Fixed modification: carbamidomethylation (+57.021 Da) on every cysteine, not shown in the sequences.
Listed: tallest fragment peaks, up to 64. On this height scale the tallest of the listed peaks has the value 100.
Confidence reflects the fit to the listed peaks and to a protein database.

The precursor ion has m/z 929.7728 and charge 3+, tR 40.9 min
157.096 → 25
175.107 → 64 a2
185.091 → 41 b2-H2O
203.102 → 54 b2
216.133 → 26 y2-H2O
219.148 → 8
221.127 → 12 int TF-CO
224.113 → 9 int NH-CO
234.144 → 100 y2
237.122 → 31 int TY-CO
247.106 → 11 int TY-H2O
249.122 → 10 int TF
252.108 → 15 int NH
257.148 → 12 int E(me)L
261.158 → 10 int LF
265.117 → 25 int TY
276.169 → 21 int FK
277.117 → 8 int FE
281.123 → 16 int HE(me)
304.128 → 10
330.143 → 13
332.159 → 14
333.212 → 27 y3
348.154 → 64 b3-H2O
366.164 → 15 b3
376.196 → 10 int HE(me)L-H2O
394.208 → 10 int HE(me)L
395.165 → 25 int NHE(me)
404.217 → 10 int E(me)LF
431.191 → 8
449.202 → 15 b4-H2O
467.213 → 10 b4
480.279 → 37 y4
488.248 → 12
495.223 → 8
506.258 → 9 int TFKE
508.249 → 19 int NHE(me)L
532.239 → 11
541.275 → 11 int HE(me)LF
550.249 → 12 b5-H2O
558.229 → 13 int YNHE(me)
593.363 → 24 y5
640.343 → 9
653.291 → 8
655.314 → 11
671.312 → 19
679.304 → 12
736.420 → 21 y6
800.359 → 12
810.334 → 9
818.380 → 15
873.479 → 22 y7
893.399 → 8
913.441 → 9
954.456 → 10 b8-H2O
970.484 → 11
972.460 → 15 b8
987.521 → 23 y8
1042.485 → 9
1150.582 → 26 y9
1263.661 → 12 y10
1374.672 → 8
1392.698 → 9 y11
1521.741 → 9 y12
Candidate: TTYTTFKEM(ox)FEELYNHE(me)LFVSK
P(correct): 90%
Also possible: n/a
Modifications: oxidation on M9 and methylation on E17
Calculated mass: 2786.3149 Da
Matched intensity: 79%
Cleavages seen: 15 of 21
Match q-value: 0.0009
Species: Flavobacterium johnsoniae
Stretches of unproven order: T5-E8, M9-F10, S21-K22

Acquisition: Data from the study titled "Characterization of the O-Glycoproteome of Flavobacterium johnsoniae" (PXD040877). Organism: Flavobacterium johnsoniae UW101. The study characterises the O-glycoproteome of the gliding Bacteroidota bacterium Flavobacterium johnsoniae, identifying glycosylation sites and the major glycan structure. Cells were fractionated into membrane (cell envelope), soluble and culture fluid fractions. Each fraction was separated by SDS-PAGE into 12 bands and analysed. Experimental condition: strain: UW101; material: soluble fraction; extract: SDS-PAGE gel bands, trypsin digest. enzyme=trypsin. The mass spectrometer used for acquisition was Orbitrap Fusion Lumos.